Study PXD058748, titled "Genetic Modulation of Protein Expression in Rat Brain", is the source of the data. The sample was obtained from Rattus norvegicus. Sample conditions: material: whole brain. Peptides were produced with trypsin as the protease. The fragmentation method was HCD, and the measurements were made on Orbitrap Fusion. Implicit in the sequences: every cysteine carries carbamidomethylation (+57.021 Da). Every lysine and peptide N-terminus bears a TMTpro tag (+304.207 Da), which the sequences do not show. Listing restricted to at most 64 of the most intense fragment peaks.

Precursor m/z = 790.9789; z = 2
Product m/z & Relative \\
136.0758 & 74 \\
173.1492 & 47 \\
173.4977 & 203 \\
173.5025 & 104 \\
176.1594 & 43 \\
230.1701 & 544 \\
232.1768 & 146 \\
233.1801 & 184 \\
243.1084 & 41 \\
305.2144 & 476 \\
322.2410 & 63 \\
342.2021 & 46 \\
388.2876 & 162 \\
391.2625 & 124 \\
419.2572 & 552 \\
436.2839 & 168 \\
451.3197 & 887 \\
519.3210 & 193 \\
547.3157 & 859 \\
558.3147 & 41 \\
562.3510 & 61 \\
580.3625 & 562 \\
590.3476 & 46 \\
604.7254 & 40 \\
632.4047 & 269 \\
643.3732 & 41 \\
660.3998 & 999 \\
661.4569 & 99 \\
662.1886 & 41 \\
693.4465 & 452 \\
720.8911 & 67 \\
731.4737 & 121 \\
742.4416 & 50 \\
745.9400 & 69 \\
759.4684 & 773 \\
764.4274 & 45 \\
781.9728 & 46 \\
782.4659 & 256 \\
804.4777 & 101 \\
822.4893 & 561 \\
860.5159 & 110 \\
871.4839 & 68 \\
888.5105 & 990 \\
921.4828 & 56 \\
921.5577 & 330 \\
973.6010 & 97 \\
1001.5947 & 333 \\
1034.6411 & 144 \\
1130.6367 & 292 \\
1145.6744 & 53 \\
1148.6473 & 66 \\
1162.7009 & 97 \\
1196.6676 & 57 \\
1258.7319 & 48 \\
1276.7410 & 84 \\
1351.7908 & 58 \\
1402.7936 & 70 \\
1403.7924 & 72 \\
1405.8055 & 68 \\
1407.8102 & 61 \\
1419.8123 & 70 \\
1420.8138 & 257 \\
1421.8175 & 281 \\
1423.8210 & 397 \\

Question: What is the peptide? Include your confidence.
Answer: NQLVEIEK
How sure: very strong, 99%
Other candidates: none

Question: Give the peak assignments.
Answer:
- cleaved tag, 305.2144
- internal-LVE, 342.2021
- a1, 391.2625
- b1, 419.2572
- y1, 451.3197
- a2, 519.3210
- b2, 547.3157
- y2-H2O, 562.3510
- y2, 580.3625
- a3, 632.4047
- b3-NH3, 643.3732
- b3, 660.3998
- y3, 693.4465
- a4, 731.4737
- b4-NH3, 742.4416
- b4, 759.4684
- precursor-H2O++, 781.9728
- precursor-NH3++, 782.4659
- y4-H2O, 804.4777
- y4, 822.4893
- a5, 860.5159
- b5-NH3, 871.4839
- b5, 888.5105
- y5, 921.5577
- a6, 973.6010
- b6, 1001.5947
- y6, 1034.6411
- b7, 1130.6367
- y7-NH3, 1145.6744
- y7, 1162.7009